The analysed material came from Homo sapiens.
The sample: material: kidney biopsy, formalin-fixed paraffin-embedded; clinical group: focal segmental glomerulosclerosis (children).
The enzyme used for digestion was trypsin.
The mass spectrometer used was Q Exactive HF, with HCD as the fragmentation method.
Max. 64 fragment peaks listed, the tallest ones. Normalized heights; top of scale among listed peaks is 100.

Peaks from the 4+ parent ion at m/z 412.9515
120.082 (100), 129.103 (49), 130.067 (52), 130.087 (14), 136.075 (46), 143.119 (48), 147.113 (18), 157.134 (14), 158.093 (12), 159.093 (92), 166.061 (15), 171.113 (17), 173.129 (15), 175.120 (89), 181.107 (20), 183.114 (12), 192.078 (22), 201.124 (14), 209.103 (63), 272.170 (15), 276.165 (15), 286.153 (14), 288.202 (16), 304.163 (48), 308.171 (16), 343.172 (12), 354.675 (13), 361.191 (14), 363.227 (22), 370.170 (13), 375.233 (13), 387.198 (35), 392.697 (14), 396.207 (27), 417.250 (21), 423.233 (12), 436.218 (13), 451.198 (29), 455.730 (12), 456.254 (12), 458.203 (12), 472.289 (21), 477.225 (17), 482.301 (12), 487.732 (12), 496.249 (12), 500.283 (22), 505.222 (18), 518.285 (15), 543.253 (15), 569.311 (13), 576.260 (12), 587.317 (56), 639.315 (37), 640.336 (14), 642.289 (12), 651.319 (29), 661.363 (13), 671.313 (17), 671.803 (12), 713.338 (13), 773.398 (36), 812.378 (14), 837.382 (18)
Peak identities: immonium F = 120.082; immonium W = 159.093; y1 = 175.120; y5-CH4SO = 587.317; y2 = 304.163; a2 = 143.119; immonium Y = 136.075; y6-CH4SO = 773.398; y3-CH4SO = 387.198; y3 = 451.198; y5 = 651.319; y4-CH4SO = 500.283; y6 = 837.382; internal HFGY = 505.222; y10 2+ = 671.313; b2 = 171.113; b3 = 308.171; b9 2+ = 543.253; y2-H2O = 286.153; b7 = 812.378; y1-NH3 = 158.093; y7-CH4SO 2+ = 455.730; y7 2+ = 487.732
Candidates, best first:
1) VAHFGYHWSLM[Oxidation]ER	0.99
Modified residues: oxidation on M11
Chemical formula: C76H105N21O19S
Theoretical neutral mass: 1647.7616 Da
Error: +9.2 ppm
Cleavages seen: 9 of 12
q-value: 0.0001
Protein match: NADH dehydrogenase [ubiquinone] 1 alpha subcomplex subunit 1 (NDUFA1, O15239)
Location: 38-50
Taxon: Homo sapiens
Observed mass: 1647.777 Da
Stretches of unproven order: V1-A2, F4-Y6